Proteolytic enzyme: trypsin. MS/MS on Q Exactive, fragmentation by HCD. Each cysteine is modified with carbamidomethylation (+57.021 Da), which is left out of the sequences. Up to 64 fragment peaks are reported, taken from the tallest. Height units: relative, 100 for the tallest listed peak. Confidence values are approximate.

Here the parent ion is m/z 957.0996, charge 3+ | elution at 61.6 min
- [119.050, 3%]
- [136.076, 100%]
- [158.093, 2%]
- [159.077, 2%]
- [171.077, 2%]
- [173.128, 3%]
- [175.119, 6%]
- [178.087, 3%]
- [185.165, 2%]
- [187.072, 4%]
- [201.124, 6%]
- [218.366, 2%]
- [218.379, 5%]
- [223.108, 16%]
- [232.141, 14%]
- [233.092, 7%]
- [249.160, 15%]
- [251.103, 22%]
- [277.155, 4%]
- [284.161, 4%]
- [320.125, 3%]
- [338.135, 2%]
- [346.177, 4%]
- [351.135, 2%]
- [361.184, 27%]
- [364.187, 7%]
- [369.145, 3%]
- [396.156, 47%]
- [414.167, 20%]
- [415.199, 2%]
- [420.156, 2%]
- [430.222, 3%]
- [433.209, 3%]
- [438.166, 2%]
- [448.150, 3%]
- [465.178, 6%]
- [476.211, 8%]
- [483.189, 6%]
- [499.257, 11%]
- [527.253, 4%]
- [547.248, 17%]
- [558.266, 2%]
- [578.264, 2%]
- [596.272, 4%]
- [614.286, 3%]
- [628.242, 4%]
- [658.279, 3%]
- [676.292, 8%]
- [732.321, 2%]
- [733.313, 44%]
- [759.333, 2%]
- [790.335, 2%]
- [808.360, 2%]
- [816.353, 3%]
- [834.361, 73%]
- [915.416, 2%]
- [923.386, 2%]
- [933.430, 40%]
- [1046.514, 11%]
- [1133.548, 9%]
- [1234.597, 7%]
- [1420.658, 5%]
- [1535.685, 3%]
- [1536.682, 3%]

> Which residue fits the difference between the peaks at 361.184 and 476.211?
With a residue mass of 115.027, aspartate (D) matches the gap of 115.027.

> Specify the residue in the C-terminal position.
Arginine (R).

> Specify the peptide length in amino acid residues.
The peptide is 25 residues long.

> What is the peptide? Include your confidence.
YSYISYSNNK[GG]DGETSLVTGEADEGR
Certainty: confident, 99%

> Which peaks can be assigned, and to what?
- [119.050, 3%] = ?
- [136.076, 100%] = imm. Y
- [158.093, 2%] = y1-NH3
- [159.077, 2%] = internal-TG
- [171.077, 2%] = ?
- [173.128, 3%] = internal-IS-CO
- [175.119, 6%] = y1
- [178.087, 3%] = ?
- [185.165, 2%] = ?
- [187.072, 4%] = internal-GE
- [201.124, 6%] = internal-IS
- [218.366, 2%] = ?
- [218.379, 5%] = ?
- [223.108, 16%] = a2
- [232.141, 14%] = y2
- [233.092, 7%] = b2-H2O
- [249.160, 15%] = internal-YI-CO
- [251.103, 22%] = b2
- [277.155, 4%] = internal-YI
- [284.161, 4%] = ?
- [320.125, 3%] = internal-SYS-H2O
- [338.135, 2%] = internal-SYS
- [346.177, 4%] = internal-SYI-H2O
- [351.135, 2%] = ?
- [361.184, 27%] = y3
- [364.187, 7%] = internal-SYI
- [369.145, 3%] = ?
- [396.156, 47%] = b3-H2O
- [414.167, 20%] = b3
- [415.199, 2%] = ?
- [420.156, 2%] = ?
- [430.222, 3%] = ?
- [433.209, 3%] = ?
- [438.166, 2%] = ?
- [448.150, 3%] = ?
- [465.178, 6%] = ?
- [476.211, 8%] = y4
- [483.189, 6%] = ?
- [499.257, 11%] = a4
- [527.253, 4%] = b4
- [547.248, 17%] = y5
- [558.266, 2%] = y11-H2O²⁺
- [578.264, 2%] = ?
- [596.272, 4%] = b5-H2O
- [614.286, 3%] = b5
- [628.242, 4%] = ?
- [658.279, 3%] = y6-H2O
- [676.292, 8%] = y6
- [732.321, 2%] = ?
- [733.313, 44%] = y7
- [759.333, 2%] = b6-H2O
- [790.335, 2%] = ?
- [808.360, 2%] = ?
- [816.353, 3%] = y8-H2O
- [834.361, 73%] = y8
- [915.416, 2%] = y9-H2O
- [923.386, 2%] = ?
- [933.430, 40%] = y9
- [1046.514, 11%] = y10
- [1133.548, 9%] = y11
- [1234.597, 7%] = y12
- [1420.658, 5%] = y14
- [1535.685, 3%] = y15
- [1536.682, 3%] = y15 13C

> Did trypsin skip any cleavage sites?
Missed sites: 0.

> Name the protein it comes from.
DDB1- and CUL4-associated factor 5 (DCAF5, Q96JK2), residues 669 to 693.

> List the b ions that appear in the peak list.
b2, b3, b4 and b5.